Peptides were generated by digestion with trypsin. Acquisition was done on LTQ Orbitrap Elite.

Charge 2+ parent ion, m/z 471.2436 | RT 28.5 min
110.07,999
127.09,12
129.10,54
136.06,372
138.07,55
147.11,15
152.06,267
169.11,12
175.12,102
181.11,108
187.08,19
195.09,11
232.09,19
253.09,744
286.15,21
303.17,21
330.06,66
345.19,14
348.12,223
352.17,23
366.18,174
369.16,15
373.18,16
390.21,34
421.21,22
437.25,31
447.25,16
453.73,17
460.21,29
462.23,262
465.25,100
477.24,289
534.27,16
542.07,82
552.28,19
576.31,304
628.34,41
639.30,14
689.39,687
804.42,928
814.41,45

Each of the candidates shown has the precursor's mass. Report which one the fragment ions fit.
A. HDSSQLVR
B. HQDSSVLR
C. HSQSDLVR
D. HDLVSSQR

D; HDLVSSQR.

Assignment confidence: 99%
Assigned peaks:
110.07 imm(H)
175.12 y1
253.09 b2
286.15 y2-NH3
366.18 b3
373.18 y3-NH3
390.21 y3
437.25 a4
460.21 y4-NH3
465.25 b4
477.24 y4
534.27 b5-H2O
552.28 b5
576.31 y5
689.39 y6
804.42 y7